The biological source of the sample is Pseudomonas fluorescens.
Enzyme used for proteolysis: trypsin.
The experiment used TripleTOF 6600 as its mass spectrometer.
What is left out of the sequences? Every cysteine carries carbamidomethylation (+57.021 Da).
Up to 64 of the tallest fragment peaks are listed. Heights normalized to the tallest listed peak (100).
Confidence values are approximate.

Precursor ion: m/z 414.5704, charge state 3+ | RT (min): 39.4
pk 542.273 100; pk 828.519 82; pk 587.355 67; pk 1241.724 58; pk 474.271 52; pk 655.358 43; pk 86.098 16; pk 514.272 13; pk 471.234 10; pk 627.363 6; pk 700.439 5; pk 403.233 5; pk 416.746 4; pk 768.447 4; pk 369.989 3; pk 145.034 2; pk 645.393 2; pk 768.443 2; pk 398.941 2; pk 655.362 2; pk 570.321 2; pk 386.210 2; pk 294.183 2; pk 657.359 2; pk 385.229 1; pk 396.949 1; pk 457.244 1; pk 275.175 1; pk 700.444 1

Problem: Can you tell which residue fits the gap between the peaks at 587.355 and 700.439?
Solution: Delta = 113.084; match: leucine or isoleucine (L/I) (residue mass 113.084).

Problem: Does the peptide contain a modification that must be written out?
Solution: No, none.

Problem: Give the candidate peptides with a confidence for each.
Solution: RADAGAILAQQK
Match confidence: 99%

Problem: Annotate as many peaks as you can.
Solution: 86.10 = imm L/I; 275.18 = y2+; 294.18 = y5++; 386.21 = y3-NH3+; 403.23 = y3+; 457.24 = y4-NH3+; 471.23 = b5+; 474.27 = y4+; 542.27 = b6+; 587.36 = y5+; 627.36 = a7+; 655.36 = b7+; 700.44 = y6+; 768.44 = b8+

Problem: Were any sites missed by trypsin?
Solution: n = 1; after R1.